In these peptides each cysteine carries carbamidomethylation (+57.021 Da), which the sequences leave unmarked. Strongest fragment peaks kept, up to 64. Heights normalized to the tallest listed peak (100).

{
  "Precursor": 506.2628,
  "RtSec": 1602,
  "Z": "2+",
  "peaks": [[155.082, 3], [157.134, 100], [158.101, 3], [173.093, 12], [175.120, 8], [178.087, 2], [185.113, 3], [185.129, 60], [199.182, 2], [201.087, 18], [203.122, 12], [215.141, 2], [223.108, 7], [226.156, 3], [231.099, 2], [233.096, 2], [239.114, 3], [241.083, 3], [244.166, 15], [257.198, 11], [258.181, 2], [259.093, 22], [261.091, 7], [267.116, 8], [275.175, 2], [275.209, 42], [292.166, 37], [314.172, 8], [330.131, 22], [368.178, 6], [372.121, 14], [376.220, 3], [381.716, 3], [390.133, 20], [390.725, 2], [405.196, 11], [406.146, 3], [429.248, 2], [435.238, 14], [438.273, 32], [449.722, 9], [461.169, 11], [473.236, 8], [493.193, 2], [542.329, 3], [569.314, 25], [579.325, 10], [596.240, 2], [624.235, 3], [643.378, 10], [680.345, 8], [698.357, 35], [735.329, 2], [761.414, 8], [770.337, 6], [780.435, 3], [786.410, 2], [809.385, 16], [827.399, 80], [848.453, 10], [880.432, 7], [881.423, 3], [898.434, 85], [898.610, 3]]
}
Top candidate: LAEEMYKK
Estimated probability: 0.99
Modified residues: none
Theoretical neutral mass: 1010.5107 Da
Error: +0.4 ppm
Explained intensity: 79%
Backbone bonds with an ion: 6 of 7
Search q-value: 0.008
Observed mass: 1010.511 Da
Annotation: 275.21: y2+ +KK; 438.27: y3+ +Y; 569.31: y4+ +M; 698.36: y5+ +E; 827.40: y6+ +E; 898.43: y7+ +A; 449.72: y7++; 185.13: b2+ +LA; 314.17: b3+ +E; 257.20: y2-H2O+; 258.18: y2-NH3+; 680.35: y5-H2O+; 809.39: y6-H2O+; 405.20: y6-H2O++; 880.43: y7-H2O+; 157.13: a2+; 173.09: AE-CO internal; 201.09: AE internal; 231.10: EE-CO internal; 233.10: EM-CO internal; 241.08: EE-H2O internal; 259.09: EE internal; 261.09: EM internal; 292.17: YK internal; 330.13: AEE internal; 372.12: EEM-H2O internal; 390.13: EEM internal; 461.17: AEEM internal

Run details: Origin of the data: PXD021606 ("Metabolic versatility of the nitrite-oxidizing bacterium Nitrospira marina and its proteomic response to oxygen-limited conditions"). organism=Nitrospira marina Nb-295. Protease: trypsin. Mass spectrometer used: Q Exactive.